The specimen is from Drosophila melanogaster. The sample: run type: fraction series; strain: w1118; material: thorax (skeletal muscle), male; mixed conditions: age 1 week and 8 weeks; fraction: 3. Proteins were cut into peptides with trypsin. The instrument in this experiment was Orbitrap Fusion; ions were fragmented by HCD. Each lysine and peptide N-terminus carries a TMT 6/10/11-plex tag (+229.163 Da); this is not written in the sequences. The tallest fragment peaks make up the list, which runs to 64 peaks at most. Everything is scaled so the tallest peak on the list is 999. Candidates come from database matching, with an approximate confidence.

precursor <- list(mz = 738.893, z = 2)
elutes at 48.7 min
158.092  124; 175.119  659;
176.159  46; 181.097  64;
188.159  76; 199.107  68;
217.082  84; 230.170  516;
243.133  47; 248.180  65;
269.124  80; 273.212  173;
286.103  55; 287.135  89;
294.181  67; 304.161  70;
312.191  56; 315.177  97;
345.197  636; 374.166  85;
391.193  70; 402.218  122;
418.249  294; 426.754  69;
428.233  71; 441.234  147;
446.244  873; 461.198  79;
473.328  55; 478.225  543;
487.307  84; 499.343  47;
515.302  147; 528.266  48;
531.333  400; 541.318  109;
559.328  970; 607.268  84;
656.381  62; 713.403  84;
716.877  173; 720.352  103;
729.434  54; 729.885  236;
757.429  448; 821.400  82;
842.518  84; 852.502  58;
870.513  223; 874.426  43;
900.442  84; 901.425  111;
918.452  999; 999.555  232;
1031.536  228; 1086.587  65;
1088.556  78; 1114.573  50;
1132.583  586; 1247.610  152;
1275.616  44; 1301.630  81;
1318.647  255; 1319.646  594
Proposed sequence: DTLPTLESSER (99%)
Backbone bonds with an ion: 10 of 10
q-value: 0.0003
From protein: TEP1-F (Tep3, Q9NFV6)
Position in protein: 1331-1341
Neutral mass: 1475.771 Da
Order taken from the database: none
Identified fragments:
158.092  124 (y1-NH3); 175.119  659 (y1);
176.159  46 (unassigned); 181.097  64 (internal PT-H2O);
188.159  76 (unassigned); 199.107  68 (internal PT);
217.082  84 (internal ES); 230.170  516 (intact tag);
243.133  47 (internal LE); 248.180  65 (unassigned);
269.124  80 (unassigned); 273.212  173 (unassigned);
286.103  55 (unassigned); 287.135  89 (y2-NH3);
294.181  67 (internal TLP-H2O); 304.161  70 (y2);
312.191  56 (internal TLP); 315.177  97 (unassigned);
345.197  636 (b1); 374.166  85 (y3-NH3);
391.193  70 (y3); 402.218  122 (unassigned);
418.249  294 (a2); 426.754  69 (unassigned);
428.233  71 (b2-H2O); 441.234  147 (internal PTLE);
446.244  873 (b2); 461.198  79 (y4-NH3);
473.328  55 (unassigned); 478.225  543 (y4);
487.307  84 (unassigned); 499.343  47 (unassigned);
515.302  147 (unassigned); 528.266  48 (internal PTLES);
531.333  400 (a3); 541.318  109 (b3-H2O);
559.328  970 (b3); 607.268  84 (y5);
656.381  62 (b4); 713.403  84 (unassigned);
716.877  173 (unassigned); 720.352  103 (y6);
729.434  54 (a5); 729.885  236 (parent-H2O²⁺);
757.429  448 (b5); 821.400  82 (y7);
842.518  84 (a6); 852.502  58 (b6-H2O);
870.513  223 (b6); 874.426  43 (unassigned);
900.442  84 (y8-H2O); 901.425  111 (y8-NH3);
918.452  999 (y8); 999.555  232 (b7);
1031.536  228 (y9); 1086.587  65 (b8);
1088.556  78 (unassigned); 1114.573  50 (y10-H2O);
1132.583  586 (y10); 1247.610  152 (unassigned);
1275.616  44 (unassigned); 1301.630  81 (unassigned);
1318.647  255 (unassigned); 1319.646  594 (unassigned)